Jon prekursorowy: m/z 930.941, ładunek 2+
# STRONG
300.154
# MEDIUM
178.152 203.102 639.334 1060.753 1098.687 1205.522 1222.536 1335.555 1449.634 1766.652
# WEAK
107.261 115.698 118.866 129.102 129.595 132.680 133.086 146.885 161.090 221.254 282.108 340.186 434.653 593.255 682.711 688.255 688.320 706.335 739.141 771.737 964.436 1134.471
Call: NVYESIQEMGAPLEPPS (prob. 90%)
Chemical formula: C81H125N19O29S | Calculated mass: 1859.8611 Da | Bonds covered: 5 of 16 | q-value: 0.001 | Organism: Bos taurus | Observed mass: 1859.867 Da
Peak labels: 203.102 = y2 +PS, 300.154 = y3 +P, 639.334 = y6 +PLE, 593.255 = b5, 706.335 = b6 +I, 1222.536 = b11, 1134.471 = b10-NH3, 340.186 = int(PLE)

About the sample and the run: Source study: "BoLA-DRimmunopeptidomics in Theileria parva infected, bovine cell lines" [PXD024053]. The material is from Bos taurus. There was no protease digestion in this experiment.